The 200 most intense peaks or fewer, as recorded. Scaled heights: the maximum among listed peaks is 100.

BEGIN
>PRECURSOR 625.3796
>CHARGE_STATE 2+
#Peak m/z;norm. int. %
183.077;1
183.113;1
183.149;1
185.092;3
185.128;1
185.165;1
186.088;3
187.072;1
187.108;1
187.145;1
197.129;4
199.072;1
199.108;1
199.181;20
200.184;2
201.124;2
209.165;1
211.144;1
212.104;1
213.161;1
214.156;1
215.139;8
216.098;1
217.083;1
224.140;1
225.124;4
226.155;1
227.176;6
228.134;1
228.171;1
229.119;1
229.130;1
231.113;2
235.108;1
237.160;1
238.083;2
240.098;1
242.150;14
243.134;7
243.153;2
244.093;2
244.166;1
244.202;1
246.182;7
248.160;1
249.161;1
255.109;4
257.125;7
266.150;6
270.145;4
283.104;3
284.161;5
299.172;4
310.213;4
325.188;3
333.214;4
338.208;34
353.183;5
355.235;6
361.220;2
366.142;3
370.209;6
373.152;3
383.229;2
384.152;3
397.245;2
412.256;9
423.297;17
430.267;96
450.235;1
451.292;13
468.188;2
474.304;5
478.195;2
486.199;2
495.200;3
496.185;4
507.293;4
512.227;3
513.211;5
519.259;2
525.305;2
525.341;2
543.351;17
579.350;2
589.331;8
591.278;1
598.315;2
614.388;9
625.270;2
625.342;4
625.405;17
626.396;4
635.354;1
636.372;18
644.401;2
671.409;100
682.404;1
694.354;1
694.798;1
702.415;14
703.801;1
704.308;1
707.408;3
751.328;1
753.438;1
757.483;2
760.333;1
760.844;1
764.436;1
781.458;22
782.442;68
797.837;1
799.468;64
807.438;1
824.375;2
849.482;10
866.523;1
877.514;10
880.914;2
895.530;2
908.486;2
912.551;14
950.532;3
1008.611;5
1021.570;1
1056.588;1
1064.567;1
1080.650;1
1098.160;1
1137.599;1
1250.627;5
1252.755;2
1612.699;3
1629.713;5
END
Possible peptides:
* [Glu->pyro-Glu]-EILIQGALPSVK (moderate)
Neutral mass: 1248.745 Da
Ion assignments: [(183.149, "internal-LP-28"), (185.092, "internal-PS"), (185.128, "internal-AL"), (186.088, "internal-QG"), (187.108, "internal-SV"), (197.129, "a(2)"), (199.181, "internal-IL-28"), (200.184, "internal-IL-28 isotope"), (211.144, "internal-LP"), (214.156, "internal-IQ-28"), (225.124, "b(2)"), (227.176, "internal-IL"), (228.171, "y(2)-18"), (242.150, "internal-IQ"), (243.153, "internal-IQ isotope"), (246.182, "y(2)"), (257.125, "internal-QGA"), (266.150, "internal-PSV-18"), (284.161, "internal-PSV"), (299.172, "internal-IQG"), (310.213, "a(3)"), (333.214, "y(3)"), (338.208, "b(3)"), (355.235, "internal-LIQ"), (370.209, "internal-IQGA"), (397.245, "internal-LPSV"), (412.256, "y(4)-18"), (423.297, "a(4)"), (430.267, "y(4)"), (451.292, "b(4)"), (525.341, "y(5)-18"), (543.351, "y(5)"), (579.350, "b(5)"), (614.388, "y(6)"), (636.372, "b(6)"), (671.409, "y(7)"), (707.408, "b(7)"), (781.458, "y(8)-18"), (782.442, "y(8)-17"), (799.468, "y(8)"), (895.530, "y(9)-17"), (912.551, "y(9)"), (1008.611, "y(10)-17")]

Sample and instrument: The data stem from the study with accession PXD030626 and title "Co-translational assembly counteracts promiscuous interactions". Biological source: Saccharomyces cerevisiae. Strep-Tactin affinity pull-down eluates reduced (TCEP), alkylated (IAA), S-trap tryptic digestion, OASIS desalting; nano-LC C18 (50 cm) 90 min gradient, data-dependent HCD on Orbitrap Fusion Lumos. Recorded for this sample: material: affinity pull-down eluate. Digestion was done with trypsin. Spectra were acquired on Orbitrap Fusion Lumos. Fragment peaks have been charge-reduced to 1+ wherever their charge could be determined.